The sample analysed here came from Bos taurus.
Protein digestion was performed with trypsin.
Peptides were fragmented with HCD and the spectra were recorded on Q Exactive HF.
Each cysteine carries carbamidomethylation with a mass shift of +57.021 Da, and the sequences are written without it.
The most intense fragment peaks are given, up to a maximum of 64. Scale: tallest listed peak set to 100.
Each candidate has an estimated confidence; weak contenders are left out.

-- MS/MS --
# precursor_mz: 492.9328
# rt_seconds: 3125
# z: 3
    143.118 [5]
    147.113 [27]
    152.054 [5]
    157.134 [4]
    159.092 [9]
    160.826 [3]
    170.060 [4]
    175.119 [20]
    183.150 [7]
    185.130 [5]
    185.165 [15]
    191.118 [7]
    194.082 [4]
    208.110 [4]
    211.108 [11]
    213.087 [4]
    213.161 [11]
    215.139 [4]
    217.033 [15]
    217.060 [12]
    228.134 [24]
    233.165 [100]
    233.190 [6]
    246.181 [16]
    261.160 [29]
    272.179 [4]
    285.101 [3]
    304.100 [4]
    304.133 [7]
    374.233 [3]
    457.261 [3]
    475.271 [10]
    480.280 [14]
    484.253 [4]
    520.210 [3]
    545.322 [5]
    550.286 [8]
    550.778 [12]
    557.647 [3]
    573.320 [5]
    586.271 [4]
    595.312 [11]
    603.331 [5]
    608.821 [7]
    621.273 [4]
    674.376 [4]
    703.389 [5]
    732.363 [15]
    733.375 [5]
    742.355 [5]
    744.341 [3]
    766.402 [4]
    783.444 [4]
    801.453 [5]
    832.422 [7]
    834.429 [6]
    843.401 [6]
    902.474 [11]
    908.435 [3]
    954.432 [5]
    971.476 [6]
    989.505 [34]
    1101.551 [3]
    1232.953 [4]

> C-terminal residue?
Lysine, K.

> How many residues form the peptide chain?
13 residues long.

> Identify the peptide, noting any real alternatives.
FLVQSGIHDSFVK
Estimated probability: 99%

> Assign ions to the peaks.
y1 147.113; y2 246.181; y4 480.280; y5 595.312; y6 732.363; y8 902.474; y9 989.505; y11++ 608.821; b2 261.160; y10-H2O++ 550.286; y10-NH3++ 550.778; a2 233.165; LV-CO internal 185.165; LV internal 213.161; VQ internal 228.134

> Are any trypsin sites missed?
Zero.

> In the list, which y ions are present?
y1, y2, y4, y5, y6, y8, y9 and y11.

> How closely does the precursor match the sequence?
The error is -0.5 ppm relative to the theoretical m/z of 492.9330.